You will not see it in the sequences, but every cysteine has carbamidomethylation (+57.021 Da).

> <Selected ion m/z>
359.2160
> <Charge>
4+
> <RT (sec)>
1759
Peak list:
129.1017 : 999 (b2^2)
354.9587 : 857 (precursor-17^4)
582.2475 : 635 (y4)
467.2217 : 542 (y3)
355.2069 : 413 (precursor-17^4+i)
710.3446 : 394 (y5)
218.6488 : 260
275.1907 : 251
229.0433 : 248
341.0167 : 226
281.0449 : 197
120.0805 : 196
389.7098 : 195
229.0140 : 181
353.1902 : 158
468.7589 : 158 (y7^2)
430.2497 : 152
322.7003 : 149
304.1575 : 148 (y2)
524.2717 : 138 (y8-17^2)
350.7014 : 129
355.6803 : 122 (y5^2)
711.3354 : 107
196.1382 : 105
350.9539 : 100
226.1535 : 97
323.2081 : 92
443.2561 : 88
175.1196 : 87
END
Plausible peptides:
* KKLQLIKDYRE, 0.99
Modified residues: none
Chemical formula: C65H112N18O18
Precursor mass error: -3.7 ppm
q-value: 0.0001
Protein's organism: Homo sapiens
Measured neutral mass: 1432.835 Da
Stretches of unproven order: L3-Q4, R10-E11

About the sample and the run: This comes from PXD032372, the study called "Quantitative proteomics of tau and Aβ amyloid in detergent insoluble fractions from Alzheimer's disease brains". In terms of species, the sample is from Homo sapiens. The proteins had been digested by Lys-N. Acquired on Orbitrap Eclipse with HCD.